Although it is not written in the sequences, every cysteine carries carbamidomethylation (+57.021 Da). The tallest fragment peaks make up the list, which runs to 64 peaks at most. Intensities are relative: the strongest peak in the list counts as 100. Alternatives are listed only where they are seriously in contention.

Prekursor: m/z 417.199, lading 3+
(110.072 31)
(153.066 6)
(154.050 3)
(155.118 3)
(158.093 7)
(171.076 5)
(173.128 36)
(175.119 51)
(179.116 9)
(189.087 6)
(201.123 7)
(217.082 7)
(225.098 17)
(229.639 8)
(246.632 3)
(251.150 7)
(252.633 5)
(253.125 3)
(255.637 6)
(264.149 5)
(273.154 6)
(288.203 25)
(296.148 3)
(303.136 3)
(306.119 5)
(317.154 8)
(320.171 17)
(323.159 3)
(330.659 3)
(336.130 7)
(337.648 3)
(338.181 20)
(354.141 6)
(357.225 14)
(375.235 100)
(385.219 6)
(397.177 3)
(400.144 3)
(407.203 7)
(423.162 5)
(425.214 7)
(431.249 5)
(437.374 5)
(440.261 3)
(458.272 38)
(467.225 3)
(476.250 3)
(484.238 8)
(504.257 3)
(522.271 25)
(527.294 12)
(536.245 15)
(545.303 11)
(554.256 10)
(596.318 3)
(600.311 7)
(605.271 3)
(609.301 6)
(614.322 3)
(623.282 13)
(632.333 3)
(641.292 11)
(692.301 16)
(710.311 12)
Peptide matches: {"SLHSESSM(ox)SLR": 0.99}
Modified residues: oxidation on M8; Formula: C49H84N16O20S; Matched intensity: 78%; Species: Homo sapiens; Neutral mass: 1248.575 Da
Peak assignments: 175.119 (y1) | 288.203 (y2) | 375.235 (y3) | 522.271 (y4) | 609.301 (y5) | 201.123 (b2) | 338.181 (b3) | 425.214 (b4) | 554.256 (b5) | 641.292 (b6) | 158.093 (y1-NH3) | 357.225 (y3-H2O) | 179.116 (y3-H2O++) | 458.272 (y4-CH4SO) | 504.257 (y4-H2O) | 252.633 (y4-H2O++) | 253.125 (y4-NH3++) | 545.303 (y5-CH4SO) | 296.148 (y5-H2O++) | 632.333 (y6-CH4SO) | 320.171 (b3-H2O) | 407.203 (b4-H2O) | 536.245 (b5-H2O) | 623.282 (b6-H2O) | 710.311 (b7-H2O) | 173.128 (a2) | 189.087 (int SE-CO) | 217.082 (int SE) | 225.098 (int HS) | 251.150 (int LH) | 336.130 (int HSE-H2O) | 354.141 (int HSE) | 467.225 (int LHSE) | 110.072 (Imm-H)

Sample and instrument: organism=Homo sapiens. The peptides come from proteins digested with trypsin. Dissociation method: HCD.